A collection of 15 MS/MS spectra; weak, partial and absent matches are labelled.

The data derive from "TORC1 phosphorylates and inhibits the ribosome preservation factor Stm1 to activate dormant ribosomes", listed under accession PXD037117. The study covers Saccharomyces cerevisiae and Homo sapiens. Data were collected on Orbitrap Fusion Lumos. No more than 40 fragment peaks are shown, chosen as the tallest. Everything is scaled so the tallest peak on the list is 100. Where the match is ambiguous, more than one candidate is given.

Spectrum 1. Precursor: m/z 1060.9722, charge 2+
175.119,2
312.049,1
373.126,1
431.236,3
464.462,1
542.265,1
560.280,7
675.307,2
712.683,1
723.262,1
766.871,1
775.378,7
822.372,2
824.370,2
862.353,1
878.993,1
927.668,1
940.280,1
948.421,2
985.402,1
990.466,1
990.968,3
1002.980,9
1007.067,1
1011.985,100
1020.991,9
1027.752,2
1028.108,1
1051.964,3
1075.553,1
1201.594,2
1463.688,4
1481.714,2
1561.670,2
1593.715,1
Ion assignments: no assignments
Proposed peptide: unknown
Neutral mass: 2119.930 Da

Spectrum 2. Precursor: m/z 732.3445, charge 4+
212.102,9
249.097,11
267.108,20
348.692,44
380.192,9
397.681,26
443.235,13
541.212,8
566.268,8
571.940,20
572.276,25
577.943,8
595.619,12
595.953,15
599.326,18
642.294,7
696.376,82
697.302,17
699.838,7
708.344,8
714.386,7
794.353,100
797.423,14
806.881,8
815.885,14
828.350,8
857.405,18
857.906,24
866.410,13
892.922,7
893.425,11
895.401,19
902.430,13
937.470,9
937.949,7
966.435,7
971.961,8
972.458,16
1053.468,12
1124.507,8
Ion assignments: [(541.212, "y4"), (697.302, "y6 +GV"), (794.353, "y7 +P"), (397.681, "y7^2+"), (895.401, "y8 +T"), (966.435, "y9 +A"), (1053.468, "y10 +S"), (1124.507, "y11 +A"), (267.108, "b2 +EH"), (380.192, "b3 +L"), (828.350, "b7"), (708.344, "b13^2+"), (815.885, "b15^2+ +SQ"), (866.410, "b16^2+ +T"), (577.943, "b16^3+"), (443.235, "y4-H3PO4"), (599.326, "y6-H3PO4"), (696.376, "y7-H3PO4"), (348.692, "y7-H3PO4^2+"), (797.423, "y8-H3PO4"), (249.097, "b2-H2O"), (857.405, "b16-H2O^2+"), (857.906, "b16-NH3^2+"), (892.922, "b17-H2O^2+"), (971.961, "b19-H2O^2+"), (972.458, "b19-NH3^2+"), (893.425, "b17-H2O^2+ isotope")]
Proposed peptide: EHLDFDASKLSATSQTAASATPGVAQS(ph)R (almost certain)
Error: -0.6 ppm
Neutral mass: 2925.349 Da

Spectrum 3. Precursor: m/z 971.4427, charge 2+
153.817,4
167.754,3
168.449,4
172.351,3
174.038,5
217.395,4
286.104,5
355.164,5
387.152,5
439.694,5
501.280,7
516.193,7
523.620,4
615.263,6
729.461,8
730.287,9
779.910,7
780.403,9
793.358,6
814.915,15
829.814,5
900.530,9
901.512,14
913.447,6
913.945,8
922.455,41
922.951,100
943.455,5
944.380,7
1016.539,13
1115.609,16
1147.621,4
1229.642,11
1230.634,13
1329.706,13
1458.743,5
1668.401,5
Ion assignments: no assignments
Proposed peptide: unidentified
Neutral mass: 1940.871 Da

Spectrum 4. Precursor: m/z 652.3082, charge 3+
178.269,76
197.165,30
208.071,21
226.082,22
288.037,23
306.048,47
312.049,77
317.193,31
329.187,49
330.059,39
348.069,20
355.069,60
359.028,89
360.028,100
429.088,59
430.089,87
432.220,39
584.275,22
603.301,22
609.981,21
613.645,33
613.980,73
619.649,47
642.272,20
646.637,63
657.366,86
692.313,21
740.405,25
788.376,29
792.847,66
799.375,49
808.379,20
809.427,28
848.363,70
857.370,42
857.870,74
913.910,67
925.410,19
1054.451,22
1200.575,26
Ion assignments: [(317.193, "y3 +AAR"), (432.220, "y4 +D"), (657.366, "y6 +PK"), (329.187, "y6^2+"), (925.410, "y8 +ST(ph)"), (1054.451, "y9 +E"), (584.275, "y10^2+ +I"), (692.313, "y12^2+ +TD"), (792.847, "y15^2+ +GGS"), (857.370, "y16^2+ +E"), (913.910, "y17^2+ +I"), (788.376, "b8"), (740.405, "y7-H3PO4"), (808.379, "y16-H3PO4^2+"), (848.363, "y16-H2O^2+"), (1200.575, "b12-H3PO4"), (619.649, "prec-H3PO4^3+"), (646.637, "prec-NH3^3+"), (857.870, "y16^2+ isotope")]
Proposed peptide: KIEGGSTDIEST(ph)PKDAAR (more likely than not) or KIEGGSTDIES(ph)TPKDAAR (less likely)
Neutral mass: 1953.903 Da

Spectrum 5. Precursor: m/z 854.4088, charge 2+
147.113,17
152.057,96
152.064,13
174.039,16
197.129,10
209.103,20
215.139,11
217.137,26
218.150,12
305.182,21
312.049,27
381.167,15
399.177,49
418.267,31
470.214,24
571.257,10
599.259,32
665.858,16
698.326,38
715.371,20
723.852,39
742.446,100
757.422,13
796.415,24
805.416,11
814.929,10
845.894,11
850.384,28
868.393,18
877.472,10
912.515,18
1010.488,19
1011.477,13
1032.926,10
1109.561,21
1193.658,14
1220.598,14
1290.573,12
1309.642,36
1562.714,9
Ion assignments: [(147.113, "y1 +K"), (218.150, "y2 +A"), (305.182, "y3 +S"), (418.267, "y4 +L"), (742.446, "y7 +PQV"), (1010.488, "y9 +ST(ph)"), (1109.561, "y10 +V"), (1309.642, "y12 +AE"), (723.852, "y13^2+ +H"), (399.177, "b3 +NFH"), (470.214, "b4 +A"), (599.259, "b5 +E"), (698.326, "b6 +V"), (912.515, "y9-H3PO4"), (1220.598, "y11-H2O"), (381.167, "b3-H2O"), (868.393, "b8-H3PO4"), (571.257, "a5"), (805.416, "prec-H3PO4^2+"), (845.894, "prec-NH3^2+"), (209.103, "int(HA)"), (1011.477, "y9 isotope")]
Proposed peptide: NFHAEVST(ph)PQVLSAK (more likely than not) or NFHAEVS(ph)TPQVLSAK (less likely)
Neutral mass: 1706.803 Da

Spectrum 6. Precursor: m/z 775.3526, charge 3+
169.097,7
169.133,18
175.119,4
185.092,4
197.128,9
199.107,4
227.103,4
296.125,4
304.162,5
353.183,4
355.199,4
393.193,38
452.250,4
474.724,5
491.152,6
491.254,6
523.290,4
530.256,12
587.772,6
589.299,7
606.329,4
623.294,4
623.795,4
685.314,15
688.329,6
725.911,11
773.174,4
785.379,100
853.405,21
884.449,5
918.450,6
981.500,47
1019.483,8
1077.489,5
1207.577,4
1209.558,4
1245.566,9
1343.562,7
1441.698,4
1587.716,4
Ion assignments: [(175.119, "y1 +R"), (304.162, "y2 +E"), (530.256, "y4 +PE"), (688.329, "y6 +SA"), (785.379, "y7 +P"), (393.193, "y7^2+"), (884.449, "y8 +V"), (981.500, "y9 +P"), (491.254, "y9^2+"), (169.097, "b2 +PA"), (353.183, "b4 +PS"), (452.250, "b5 +V"), (523.290, "b6 +A"), (853.405, "b9 +TND"), (1343.562, "b13"), (606.329, "b7-H2O"), (1019.483, "b11-H3PO4"), (1245.566, "b13-H3PO4"), (1441.698, "b15-H3PO4"), (169.133, "int(PV-CO)"), (185.092, "int(PS)"), (197.128, "int(PV)"), (199.107, "int(PE-CO)"), (227.103, "int(PE)"), (355.199, "int(APSV)"), (491.152, "int(PS(ph)PE)")]
Proposed peptide: PAPSVATNDPS(ph)PEPVPSAPEER (almost certain)
Error: -0.4 ppm
Neutral mass: 2323.036 Da

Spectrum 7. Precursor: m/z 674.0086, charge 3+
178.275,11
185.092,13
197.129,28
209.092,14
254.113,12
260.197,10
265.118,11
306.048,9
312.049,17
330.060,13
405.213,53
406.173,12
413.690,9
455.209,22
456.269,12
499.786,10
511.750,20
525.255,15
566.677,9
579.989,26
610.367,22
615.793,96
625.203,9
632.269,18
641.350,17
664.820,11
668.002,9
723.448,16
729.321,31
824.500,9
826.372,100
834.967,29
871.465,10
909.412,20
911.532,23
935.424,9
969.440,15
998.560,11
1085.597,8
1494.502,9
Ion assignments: [(260.197, "y2 +LK"), (610.367, "y5 +NHV"), (723.448, "y6 +I"), (824.500, "y7 +T"), (911.532, "y8 +S"), (456.269, "y8^2+"), (998.560, "y9 +S"), (499.786, "y9^2+"), (1085.597, "y10 +S"), (834.967, "y16^2+"), (185.092, "b2 +SP"), (935.424, "b9"), (254.113, "b3-H3PO4"), (641.350, "prec-H3PO4^3+"), (668.002, "prec-H2O^3+")]
Proposed peptide: SPS(ph)PLKSASSSSTINHVLK (highly likely) or S(ph)PSPLKSASSSSTINHVLK (less likely)
Error: +0.1 ppm
Neutral mass: 2019.004 Da

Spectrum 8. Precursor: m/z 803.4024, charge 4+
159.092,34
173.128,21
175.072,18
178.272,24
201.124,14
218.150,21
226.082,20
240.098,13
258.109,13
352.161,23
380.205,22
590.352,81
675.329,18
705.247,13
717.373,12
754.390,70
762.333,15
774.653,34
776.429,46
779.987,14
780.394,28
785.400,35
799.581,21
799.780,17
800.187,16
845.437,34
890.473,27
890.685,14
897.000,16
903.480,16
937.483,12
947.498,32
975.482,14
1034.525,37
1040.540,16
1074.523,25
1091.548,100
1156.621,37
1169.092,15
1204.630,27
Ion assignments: no assignments
Proposed peptide: unassigned
Neutral mass: 3209.580 Da

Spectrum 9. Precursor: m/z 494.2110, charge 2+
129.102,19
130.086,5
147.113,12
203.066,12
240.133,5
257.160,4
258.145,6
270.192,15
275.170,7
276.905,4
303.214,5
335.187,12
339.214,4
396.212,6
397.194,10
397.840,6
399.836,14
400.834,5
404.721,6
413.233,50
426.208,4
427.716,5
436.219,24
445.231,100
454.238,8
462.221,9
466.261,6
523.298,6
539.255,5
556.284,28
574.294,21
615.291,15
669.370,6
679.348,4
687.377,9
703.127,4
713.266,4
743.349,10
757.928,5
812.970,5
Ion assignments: [(147.113, "y1 +K"), (303.214, "y2 +R"), (203.066, "b2 +SD"), (129.102, "y1-H2O"), (130.086, "y1-NH3"), (574.294, "y5-H3PO4"), (687.377, "y6-H3PO4"), (743.349, "b7-H3PO4"), (445.231, "prec-H3PO4^2+")]
Proposed peptide: SDLSS(ph)DRK (more likely than not) or SDLS(ph)SDRK (less likely)
Neutral mass: 986.407 Da

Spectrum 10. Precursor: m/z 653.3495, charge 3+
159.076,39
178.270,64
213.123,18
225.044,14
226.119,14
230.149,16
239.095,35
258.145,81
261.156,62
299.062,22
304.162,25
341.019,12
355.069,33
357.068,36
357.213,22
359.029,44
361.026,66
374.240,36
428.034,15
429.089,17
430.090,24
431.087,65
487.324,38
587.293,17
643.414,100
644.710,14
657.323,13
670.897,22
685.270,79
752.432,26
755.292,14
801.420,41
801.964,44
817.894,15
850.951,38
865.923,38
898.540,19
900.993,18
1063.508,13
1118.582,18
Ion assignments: [(261.156, "y2 +NK"), (374.240, "y3 +I"), (487.324, "y4 +I"), (643.414, "y6 +GV"), (801.420, "y14^2+"), (850.951, "y15^2+ +V"), (159.076, "b2 +TG"), (258.145, "b3 +V"), (357.213, "b4 +V"), (898.540, "y9-H3PO4"), (670.897, "y13-H3PO4^2+"), (752.432, "y14-H3PO4^2+"), (801.964, "y15-H3PO4^2+"), (1118.582, "b11-H3PO4"), (230.149, "a3")]
Proposed peptide: TGVVYNVTKS(ph)SVGVIINK (about even) or TGVVYNVTKSS(ph)VGVIINK (less likely) or TGVVYNVT(ph)KSSVGVIINK (less likely)
Neutral mass: 1957.027 Da

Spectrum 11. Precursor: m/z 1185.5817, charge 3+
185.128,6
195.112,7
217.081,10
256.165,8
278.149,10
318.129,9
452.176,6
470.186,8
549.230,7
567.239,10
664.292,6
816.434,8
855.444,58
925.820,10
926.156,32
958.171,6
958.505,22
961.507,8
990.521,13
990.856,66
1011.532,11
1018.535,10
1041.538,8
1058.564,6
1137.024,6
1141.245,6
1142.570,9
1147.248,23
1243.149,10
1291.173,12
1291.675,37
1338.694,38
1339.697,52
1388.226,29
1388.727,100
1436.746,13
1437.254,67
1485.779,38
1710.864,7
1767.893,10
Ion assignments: no assignments
Proposed peptide: unassigned
Neutral mass: 3553.723 Da

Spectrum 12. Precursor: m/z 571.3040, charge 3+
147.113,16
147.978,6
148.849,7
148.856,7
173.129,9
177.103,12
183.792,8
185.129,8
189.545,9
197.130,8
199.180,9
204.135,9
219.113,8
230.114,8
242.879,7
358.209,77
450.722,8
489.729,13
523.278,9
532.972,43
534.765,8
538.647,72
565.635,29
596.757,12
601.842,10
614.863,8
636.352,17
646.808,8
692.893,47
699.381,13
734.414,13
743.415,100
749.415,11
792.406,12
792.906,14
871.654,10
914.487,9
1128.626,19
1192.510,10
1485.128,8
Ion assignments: [(147.113, "y1 +K"), (204.135, "y2 +G"), (358.209, "y4 +PG"), (699.381, "y7 +PMI"), (601.842, "y11^2+"), (792.406, "y14^2+ +TLS(ph)"), (450.722, "b7^2+"), (636.352, "y12-H3PO4^2+"), (692.893, "y13-H3PO4^2+"), (743.415, "y14-H3PO4^2+"), (734.414, "b14-H3PO4^2+"), (538.647, "prec-H3PO4^3+"), (565.635, "prec-NH3^3+"), (792.906, "y14^2+ isotope")]
Proposed peptide: KTLS(ph)FSRIPMIPGGK (highly likely) or KTLSFS(ph)RIPMIPGGK (less likely)
Error: +0.6 ppm
Neutral mass: 1710.890 Da

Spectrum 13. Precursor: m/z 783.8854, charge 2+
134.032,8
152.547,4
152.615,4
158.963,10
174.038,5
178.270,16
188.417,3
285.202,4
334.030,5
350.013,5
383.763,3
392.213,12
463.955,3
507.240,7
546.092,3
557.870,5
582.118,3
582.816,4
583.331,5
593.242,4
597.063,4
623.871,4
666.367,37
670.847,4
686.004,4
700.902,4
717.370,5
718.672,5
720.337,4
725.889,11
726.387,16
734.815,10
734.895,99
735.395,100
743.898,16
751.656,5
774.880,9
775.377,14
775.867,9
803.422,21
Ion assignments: no assignments
Proposed peptide: no reliable match
Neutral mass: 1565.756 Da

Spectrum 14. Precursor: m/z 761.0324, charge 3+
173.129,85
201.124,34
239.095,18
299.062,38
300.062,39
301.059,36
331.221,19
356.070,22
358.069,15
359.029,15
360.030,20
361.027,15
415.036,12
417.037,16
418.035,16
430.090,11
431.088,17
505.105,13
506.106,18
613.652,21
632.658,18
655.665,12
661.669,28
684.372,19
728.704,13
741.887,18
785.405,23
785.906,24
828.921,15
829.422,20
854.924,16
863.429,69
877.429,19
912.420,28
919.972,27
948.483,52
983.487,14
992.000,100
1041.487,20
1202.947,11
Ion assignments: no assignments
Proposed peptide: unassigned
Neutral mass: 2280.075 Da

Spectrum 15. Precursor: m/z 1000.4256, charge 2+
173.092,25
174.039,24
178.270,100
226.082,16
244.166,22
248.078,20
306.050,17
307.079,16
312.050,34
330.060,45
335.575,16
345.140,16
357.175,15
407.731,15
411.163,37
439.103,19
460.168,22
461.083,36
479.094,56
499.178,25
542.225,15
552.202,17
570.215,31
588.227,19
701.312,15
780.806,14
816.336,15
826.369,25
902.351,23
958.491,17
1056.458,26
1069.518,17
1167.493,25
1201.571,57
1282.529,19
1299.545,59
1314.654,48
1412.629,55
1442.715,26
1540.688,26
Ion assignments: [(244.166, "y2 +PK"), (411.163, "y3 +S(ph)"), (826.369, "y7"), (1056.458, "y9 +TE"), (1299.545, "y11 +DQ"), (1412.629, "y12 +L"), (1540.688, "y14 +GA"), (173.092, "b2 +TA"), (345.140, "b4 +GD"), (460.168, "b5 +D"), (588.227, "b7 +GA"), (701.312, "b8 +L"), (816.336, "b9 +D"), (958.491, "y9-H3PO4"), (1167.493, "y10-NH3"), (1201.571, "y11-H3PO4"), (1282.529, "y11-NH3"), (1314.654, "y12-H3PO4"), (1442.715, "y14-H3PO4"), (499.178, "b6-H2O"), (570.215, "b7-H2O"), (357.175, "int(LDQ)")]
Proposed peptide: TAGDDGALDQTENTSIS(ph)PK (highly likely) or TAGDDGALDQTENTS(ph)ISPK (less likely)
Error: -2.6 ppm
Neutral mass: 1998.837 Da